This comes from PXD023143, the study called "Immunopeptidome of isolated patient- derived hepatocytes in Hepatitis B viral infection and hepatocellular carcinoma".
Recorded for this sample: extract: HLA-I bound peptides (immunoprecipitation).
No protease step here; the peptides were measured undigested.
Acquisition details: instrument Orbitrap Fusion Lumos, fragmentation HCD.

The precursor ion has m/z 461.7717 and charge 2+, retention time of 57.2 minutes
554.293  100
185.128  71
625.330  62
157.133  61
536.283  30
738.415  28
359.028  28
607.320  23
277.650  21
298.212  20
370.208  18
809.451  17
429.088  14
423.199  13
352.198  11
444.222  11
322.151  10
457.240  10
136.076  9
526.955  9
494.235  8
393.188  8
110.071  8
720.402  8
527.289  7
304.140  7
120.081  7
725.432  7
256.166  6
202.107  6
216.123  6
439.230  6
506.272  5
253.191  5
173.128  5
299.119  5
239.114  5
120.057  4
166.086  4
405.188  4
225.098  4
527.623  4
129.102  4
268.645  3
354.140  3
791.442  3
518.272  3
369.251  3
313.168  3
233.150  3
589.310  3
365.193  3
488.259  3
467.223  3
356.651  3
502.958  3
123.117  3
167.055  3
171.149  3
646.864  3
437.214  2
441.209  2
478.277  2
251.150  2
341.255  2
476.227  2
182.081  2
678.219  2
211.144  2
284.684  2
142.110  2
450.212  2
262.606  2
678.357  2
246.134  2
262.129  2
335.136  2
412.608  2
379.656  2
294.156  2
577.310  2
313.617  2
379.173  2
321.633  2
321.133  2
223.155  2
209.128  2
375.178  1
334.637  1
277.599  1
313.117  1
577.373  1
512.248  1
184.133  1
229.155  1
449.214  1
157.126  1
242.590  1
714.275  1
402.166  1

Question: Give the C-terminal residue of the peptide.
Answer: Leucine or isoleucine, written L/I.

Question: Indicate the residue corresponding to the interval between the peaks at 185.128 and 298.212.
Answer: Subtraction gives 113.084, which matches the residue mass of leucine or isoleucine (L/I) (113.084).

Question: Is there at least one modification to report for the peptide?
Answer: No, there is none to report.

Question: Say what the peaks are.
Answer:
ion	m/z
immonium H	110.071
a_2	157.133
b_2	185.128
internal SH	225.098
y_2	233.150
internal HT	239.114
internal AIA	256.166
y_5-18^2+	268.645
y_5^2+	277.650
b_3	298.212
internal PSH-18	304.140
y_6^2+	313.168
internal PSH	322.151
a_4	341.255
y_3-18	352.198
b_4	369.251
y_3	370.208
internal APSH	393.188
internal PSHT	423.199
y_4-18	439.230
y_4	457.240
y_5-18	536.283
y_5	554.293
y_6-18	607.320
y_6	625.330
y_7-18	720.402
y_7	738.415
b_8	791.442
y_8	809.451

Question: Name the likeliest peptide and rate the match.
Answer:
- LAIAPSHTL (confidence 0.99)

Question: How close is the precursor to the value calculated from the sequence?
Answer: Error in ppm: +0.5 (calculated m/z 461.7715).